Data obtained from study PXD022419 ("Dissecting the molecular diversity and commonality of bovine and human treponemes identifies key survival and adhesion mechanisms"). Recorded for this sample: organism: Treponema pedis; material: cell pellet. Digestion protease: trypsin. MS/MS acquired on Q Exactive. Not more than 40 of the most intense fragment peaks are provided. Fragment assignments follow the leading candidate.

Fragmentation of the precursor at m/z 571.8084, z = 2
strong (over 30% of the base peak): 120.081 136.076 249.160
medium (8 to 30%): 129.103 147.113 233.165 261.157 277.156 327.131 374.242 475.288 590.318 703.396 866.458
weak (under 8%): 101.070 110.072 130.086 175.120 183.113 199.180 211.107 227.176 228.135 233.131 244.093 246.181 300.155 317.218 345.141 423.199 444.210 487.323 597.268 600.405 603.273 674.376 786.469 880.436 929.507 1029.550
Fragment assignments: y1 at 147.113, y2 at 246.181, y3 at 317.218, y5 at 475.288, y6 at 590.318, y7 at 703.396, y8 at 866.458, b2 at 277.156, y1-H2O at 129.103, y1-NH3 at 130.086, a2 at 249.160, internal-YY at 327.131, internal-DGTA at 345.141, immonium Y at 136.076
Peptide call: LYYIDGTAVK - 99%
Mods: none
Formula: C54H83N11O16
Calculated mass: 1141.6019 Da
Explained intensity: 62%
Bond coverage: 7 of 9
From protein: Lipoprotein (TPE_0730, S6A344)
Residues: 187-196
Residues the ladder does not order: L1-Y2, G6-T7